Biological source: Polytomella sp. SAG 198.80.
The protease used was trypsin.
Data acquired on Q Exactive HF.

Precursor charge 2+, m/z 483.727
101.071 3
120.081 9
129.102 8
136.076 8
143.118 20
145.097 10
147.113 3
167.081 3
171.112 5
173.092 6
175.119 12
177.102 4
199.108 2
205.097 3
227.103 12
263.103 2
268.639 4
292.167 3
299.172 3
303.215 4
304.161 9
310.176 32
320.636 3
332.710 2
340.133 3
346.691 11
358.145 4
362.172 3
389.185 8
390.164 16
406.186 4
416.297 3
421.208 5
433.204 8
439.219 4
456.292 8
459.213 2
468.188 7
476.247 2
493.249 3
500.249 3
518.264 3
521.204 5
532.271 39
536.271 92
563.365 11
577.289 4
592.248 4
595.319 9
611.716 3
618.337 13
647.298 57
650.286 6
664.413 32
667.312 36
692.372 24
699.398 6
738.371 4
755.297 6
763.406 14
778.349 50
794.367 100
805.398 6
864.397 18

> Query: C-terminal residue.
Arginine, i.e. R.

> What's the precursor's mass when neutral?
From (m/z − 1.00728) × 2 we get 965.439 Da.

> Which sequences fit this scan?
- TAFDVEER, almost certain, 99%

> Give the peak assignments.
175.119 → y1
304.161 → y2
433.204 → y3
532.271 → y4
647.298 → y5
794.367 → y6
173.092 → b2
145.097 → a2
292.167 → a3
362.172 → int(FDV)
120.081 → Imm-F

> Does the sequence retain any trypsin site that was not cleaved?
None were missed.